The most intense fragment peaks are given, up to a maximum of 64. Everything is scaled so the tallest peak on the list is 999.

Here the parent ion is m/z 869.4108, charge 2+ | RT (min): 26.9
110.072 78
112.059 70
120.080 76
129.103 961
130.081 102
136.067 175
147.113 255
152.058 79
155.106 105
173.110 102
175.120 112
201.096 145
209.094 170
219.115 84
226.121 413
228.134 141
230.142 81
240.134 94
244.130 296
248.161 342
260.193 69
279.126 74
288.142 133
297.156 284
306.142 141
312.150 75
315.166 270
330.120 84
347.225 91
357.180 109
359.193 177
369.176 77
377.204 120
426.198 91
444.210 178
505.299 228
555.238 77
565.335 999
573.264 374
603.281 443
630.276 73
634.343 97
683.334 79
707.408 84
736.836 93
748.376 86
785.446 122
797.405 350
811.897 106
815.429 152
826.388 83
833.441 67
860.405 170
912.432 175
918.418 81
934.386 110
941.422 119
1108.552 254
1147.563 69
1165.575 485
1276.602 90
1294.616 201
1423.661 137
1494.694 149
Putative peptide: DKAEEGPVDYEKETK (99%)
Modifications: none | Formula: C74H116N18O30 | Theoretical neutral mass: 1736.8105 Da | Precursor error: -2.0 ppm | Matched intensity: 56% | Backbone bonds with an ion: 13 of 14 | Precursor neutral mass: 1736.807 Da
Interpreted peaks:
147.113	y1
248.161	y2
377.204	y3
505.299	y4
634.343	y5
797.405	y6
912.432	y7
1108.552	y9
1165.575	y10
1294.616	y11
1423.661	y12
1494.694	y13
811.897	y14^2
244.130	b2
315.166	b3
444.210	b4
630.276	b6
826.388	b8
941.422	b9
129.103	y1-18
359.193	y3-18
1147.563	y10-18
1276.602	y11-18
226.121	b2-18
297.156	b3-18
426.198	b4-18
555.238	b5-18
736.836	b13-18^2
860.405	parent-18^2
369.176	int GPVD

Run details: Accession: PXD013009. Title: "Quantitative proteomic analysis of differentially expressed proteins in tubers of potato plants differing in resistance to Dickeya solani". The biological material was derived from Solanum tuberosum. Proteins were digested with trypsin. The experiment used Q Exactive as its mass spectrometer.